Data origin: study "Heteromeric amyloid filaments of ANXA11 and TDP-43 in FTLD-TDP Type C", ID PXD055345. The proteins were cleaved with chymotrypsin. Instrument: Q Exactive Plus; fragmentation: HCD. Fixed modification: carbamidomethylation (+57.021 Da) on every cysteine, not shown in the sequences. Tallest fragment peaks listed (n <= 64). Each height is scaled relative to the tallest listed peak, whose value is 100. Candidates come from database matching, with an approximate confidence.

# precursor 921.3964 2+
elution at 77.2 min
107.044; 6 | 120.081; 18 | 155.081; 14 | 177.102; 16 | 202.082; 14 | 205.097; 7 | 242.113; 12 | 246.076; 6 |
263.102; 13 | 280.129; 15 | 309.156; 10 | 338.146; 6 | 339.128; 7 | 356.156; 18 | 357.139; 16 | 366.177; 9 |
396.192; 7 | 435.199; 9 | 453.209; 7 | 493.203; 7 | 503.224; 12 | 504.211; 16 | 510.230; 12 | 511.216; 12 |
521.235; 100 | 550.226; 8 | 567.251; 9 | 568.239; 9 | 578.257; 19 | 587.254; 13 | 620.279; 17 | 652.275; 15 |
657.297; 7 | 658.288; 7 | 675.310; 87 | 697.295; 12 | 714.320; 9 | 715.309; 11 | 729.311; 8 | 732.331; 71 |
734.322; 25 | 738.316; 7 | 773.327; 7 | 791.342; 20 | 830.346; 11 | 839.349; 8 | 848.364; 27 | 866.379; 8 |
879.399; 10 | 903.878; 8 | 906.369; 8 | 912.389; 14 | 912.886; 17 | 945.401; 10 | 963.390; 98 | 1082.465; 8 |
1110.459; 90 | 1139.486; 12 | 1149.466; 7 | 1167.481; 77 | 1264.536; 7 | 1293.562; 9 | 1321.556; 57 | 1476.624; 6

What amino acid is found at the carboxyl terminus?
Phenylalanine, F.

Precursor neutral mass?
1840.778 Da, i.e. (m/z − 1.00728) × 2.

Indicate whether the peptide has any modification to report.
Yes, deamidation on N11.

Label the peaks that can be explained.
521.235  y5
963.390  b11
1110.459  b12
675.310  y7
1167.481  b13
732.331  y8
1321.556  b15
848.364  b10
734.322  b8
791.342  b9
578.257  y6
356.156  int. PGSN
120.081  Imm-F
912.886  precursor-NH3^2+
620.279  b6
177.102  a2
504.211  y5-NH3
280.129  y2
652.275  b15-H2O^2+
155.081  int. GP
202.082  int. SN
912.389  precursor-H2O^2+
263.102  y2-NH3
242.113  int. PGS
503.224  y5-H2O
1139.486  a13
510.230  int. PGPGSN
715.309  y8-NH3
830.346  b10-H2O
309.156  int. GPGP
879.399  y9
714.320  y8-H2O
1293.562  a15
1082.465  a12
729.311  b17-H2O^2+
773.327  b9-H2O
1149.466  b13-H2O
658.288  y7-NH3
738.316  b17^2+
205.097  b2
1264.536  b14
657.297  y7-H2O

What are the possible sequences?
GFGDSRGGGGN[Deamidated]FGPGPGSNF
Assignment confidence: 99%

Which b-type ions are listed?
b2, b6, b8, b9, b10, b11, b12, b13, b14, b15 and b17.

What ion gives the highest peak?
Peak at m/z 521.235, assigned y5: the last 5 residues (PGSNF), charge 1+.

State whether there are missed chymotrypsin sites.
2 altogether: after F2 and F12.

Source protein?
Heterogeneous nuclear ribonucleoproteins A2/B1 (HNRNPA2B1, P22626), residues 208 to 227.